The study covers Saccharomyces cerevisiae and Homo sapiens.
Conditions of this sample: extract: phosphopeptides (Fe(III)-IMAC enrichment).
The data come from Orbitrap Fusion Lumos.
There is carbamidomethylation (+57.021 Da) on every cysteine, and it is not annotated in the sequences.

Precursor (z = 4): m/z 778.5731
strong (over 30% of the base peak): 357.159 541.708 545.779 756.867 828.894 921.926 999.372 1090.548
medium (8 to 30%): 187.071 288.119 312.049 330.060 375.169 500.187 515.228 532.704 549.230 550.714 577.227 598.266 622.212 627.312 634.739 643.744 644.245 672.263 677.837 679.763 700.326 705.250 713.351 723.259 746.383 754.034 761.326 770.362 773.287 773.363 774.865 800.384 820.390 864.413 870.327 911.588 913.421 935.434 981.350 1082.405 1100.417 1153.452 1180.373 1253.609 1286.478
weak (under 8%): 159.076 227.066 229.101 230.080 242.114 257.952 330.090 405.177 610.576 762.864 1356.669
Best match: [Acetyl]-S[Phospho]DEEHTFETADAGSSATYPMQCSALRK
Assignment confidence: very high
Chemical formula: C125H192N35O52PS2 | Calculated monoisotopic mass: 3110.2635 Da | Error: -0.1 ppm | Explained intensity: 62% | Bonds covered: 9 of 26 | Measured neutral mass: 3110.263 Da | Residues whose order the peaks leave open: S1-A10, P19-K27
Explained peaks:
1090.548 → y9
545.779 → y9^2
828.894 → y15^2
357.159 → internal PMQ
921.926 → y17^2
999.372 → b8-H3PO4
756.867 → y13^2
550.714 → b9-H3PO4^2
644.245 → b11-H3PO4^2 13C
643.744 → b11-H3PO4^2
800.384 → y14^2
1286.478 → b11-H3PO4
500.187 → b8-H3PO4^2
713.351 → y12^2
677.837 → y11^2
622.212 → b5-H3PO4
1253.609 → y10
723.259 → b6-H3PO4
1100.417 → b9-H3PO4
864.413 → y16^2
870.327 → b7-H3PO4
187.071 → internal AD
627.312 → y10^2
913.421 → y17-NH3^2
288.119 → internal TAD
515.228 → internal EHTF
1180.373 → b9-H2O
229.101 → internal PM
227.066 → b2-H3PO4
159.076 → internal SA